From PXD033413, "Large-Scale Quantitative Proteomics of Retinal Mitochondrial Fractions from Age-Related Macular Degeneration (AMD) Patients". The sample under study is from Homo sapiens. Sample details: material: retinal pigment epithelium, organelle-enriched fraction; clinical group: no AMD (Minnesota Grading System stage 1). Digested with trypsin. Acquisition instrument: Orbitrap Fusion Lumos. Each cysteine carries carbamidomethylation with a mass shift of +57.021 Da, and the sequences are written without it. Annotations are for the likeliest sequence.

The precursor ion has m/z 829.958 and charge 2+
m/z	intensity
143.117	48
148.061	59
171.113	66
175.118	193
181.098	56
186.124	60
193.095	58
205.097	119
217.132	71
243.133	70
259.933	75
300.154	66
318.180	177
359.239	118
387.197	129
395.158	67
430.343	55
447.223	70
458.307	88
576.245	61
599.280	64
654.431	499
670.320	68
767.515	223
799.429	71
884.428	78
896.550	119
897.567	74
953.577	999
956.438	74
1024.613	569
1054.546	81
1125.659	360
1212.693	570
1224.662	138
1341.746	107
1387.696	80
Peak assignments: 175.118: y1 +R; 359.239: y3 +AI; 458.307: y4 +V; 654.431: y6 +PV; 767.515: y7 +I; 896.550: y8 +E; 953.577: y9 +G; 1024.613: y10 +A; 1125.659: y11 +T; 1212.693: y12 +S; 1341.746: y13 +E; 205.097: b2 +FG; 318.180: b3 +L; 447.223: b4 +E; 143.117: internal-GL-CO; 171.113: internal-GL; 243.133: internal-LE; 300.154: internal-GLE
First choice: FGLESTAGEIPVVAIR [0.99]
Modifications: none; Molecular formula: C75H123N19O23; Calculated mass: 1657.9039 Da; Matched intensity: 76%; Bond coverage: 12 of 15; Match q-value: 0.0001; Protein: Protein disulfide-isomerase A3 (PDIA3, P30101); Position in protein: 314-329; Termini: one end was not made by the enzyme